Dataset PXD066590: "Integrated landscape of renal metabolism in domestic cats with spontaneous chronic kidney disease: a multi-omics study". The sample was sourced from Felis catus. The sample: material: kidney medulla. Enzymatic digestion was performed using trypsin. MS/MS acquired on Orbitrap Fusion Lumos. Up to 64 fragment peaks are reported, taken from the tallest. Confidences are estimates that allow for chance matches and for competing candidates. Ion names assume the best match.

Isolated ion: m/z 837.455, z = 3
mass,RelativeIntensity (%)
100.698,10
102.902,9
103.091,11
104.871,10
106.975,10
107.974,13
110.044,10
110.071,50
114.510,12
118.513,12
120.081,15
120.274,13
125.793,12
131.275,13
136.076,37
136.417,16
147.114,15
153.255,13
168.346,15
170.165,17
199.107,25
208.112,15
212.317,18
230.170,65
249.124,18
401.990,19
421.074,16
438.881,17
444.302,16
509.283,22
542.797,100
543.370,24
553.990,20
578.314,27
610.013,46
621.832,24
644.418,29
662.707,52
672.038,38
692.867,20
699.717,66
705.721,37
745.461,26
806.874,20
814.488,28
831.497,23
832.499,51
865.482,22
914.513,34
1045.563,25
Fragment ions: 542.797 -> b8++, 230.170 -> intact tag, 832.499 -> b6+, 110.071 -> imm(H), 136.076 -> imm(Y), 914.513 -> b13++, 644.418 -> b4+, 814.488 -> b6-H2O+, 578.314 -> b9++, 745.461 -> b5+, 621.832 -> b10++, 543.370 -> b3+, 444.302 -> b2+
Rank 1: (+229.16)-TLVTTSHDASVK(+229.16)EWTITY
ID confidence: confident
Monoisotopic mass: 2509.3470 Da; Bonds covered: 9 of 17; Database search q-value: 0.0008; Protein: WD repeat domain 1 (WDR1, A0ABI7ZXA9); Position in protein: 589-606; Protein's organism: Felis catus; Neutral mass: 2509.343 Da; Residues the ladder does not order: T1-L2, H7-D8, V11-E13, W14-Y18